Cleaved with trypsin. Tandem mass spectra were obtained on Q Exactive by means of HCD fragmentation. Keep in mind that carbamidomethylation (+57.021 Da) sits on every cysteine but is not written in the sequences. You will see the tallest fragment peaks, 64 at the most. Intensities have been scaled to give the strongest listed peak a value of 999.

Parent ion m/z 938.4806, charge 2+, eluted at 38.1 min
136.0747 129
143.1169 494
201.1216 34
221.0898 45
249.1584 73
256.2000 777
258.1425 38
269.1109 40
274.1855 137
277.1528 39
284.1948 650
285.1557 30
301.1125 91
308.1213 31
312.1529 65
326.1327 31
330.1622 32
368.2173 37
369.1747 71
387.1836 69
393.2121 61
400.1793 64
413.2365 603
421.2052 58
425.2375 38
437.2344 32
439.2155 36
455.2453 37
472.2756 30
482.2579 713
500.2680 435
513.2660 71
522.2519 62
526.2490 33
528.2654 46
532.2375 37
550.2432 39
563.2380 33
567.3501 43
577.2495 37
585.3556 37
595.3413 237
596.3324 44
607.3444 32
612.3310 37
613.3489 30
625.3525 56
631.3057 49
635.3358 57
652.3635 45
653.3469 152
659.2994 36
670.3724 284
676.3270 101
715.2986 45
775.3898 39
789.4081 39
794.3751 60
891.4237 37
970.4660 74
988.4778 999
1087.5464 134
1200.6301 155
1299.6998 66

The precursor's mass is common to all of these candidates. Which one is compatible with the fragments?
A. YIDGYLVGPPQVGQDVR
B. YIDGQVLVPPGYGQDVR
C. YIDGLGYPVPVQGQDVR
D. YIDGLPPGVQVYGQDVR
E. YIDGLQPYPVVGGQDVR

Candidate B. Matching b and y ions: 2 for A, 10 for B, 2 for C, 2 for D and 3 for E.

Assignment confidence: secure
Marked peaks:
988.4778	y9
1200.6301	y11
274.1855	y2
1087.5464	y10
136.0747	Imm-Y
676.3270	b6
301.1125	int DGQ
970.4660	y9-H2O
249.1584	a2
1299.6998	y12
400.1793	int DGQV
794.3751	y7
789.4081	b7
277.1528	b2
891.4237	y8
659.2994	b6-NH3
285.1557	int GQV